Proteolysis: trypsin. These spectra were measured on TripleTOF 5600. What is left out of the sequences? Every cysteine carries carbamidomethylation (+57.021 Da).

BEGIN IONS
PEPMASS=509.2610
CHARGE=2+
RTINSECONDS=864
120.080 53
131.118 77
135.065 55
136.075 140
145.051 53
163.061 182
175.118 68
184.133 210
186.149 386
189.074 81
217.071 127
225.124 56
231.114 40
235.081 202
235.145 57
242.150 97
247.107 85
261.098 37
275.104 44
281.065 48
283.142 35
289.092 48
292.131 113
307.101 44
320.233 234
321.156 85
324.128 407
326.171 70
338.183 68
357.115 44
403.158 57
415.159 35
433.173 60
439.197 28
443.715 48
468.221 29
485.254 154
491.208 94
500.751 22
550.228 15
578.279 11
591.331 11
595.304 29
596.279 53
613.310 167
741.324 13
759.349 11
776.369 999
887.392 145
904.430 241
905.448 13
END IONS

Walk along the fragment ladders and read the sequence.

Neutral mass 1016.507 Da (precursor m/z 509.2610, 2+).

For the y series, read from the C-terminus and start from water plus a proton (19.018):
y1 175.118: +156.100 = R
y2 338.183: +163.065 = Y
y3 485.254: +147.071 = F
y4 613.310: +128.056 = Q
y5 776.369: +163.059 = Y
y6 904.430: +128.061 = Q
Subtracting the last y ion from MH+: 113.08 = L/I

For the matched peptide, IQYQFYR, the calculated mass is 1016.508 Da. Note that the steps do not separate L from I.

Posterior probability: 0.99
Ion assignments:
* 120.08 = imm(F)
* 136.08 = imm(Y)
* 175.12 = y1
* 225.12 = b2-NH3
* 242.15 = b2
* 292.13 = int. QY
* 321.16 = y2-NH3
* 338.18 = y2
* 439.20 = int. YQF
* 468.22 = y3-NH3
* 485.25 = y3
* 500.75 = prec-NH3²⁺
* 596.28 = y4-NH3
* 613.31 = y4
* 759.35 = y5-NH3
* 776.37 = y5
* 904.43 = y6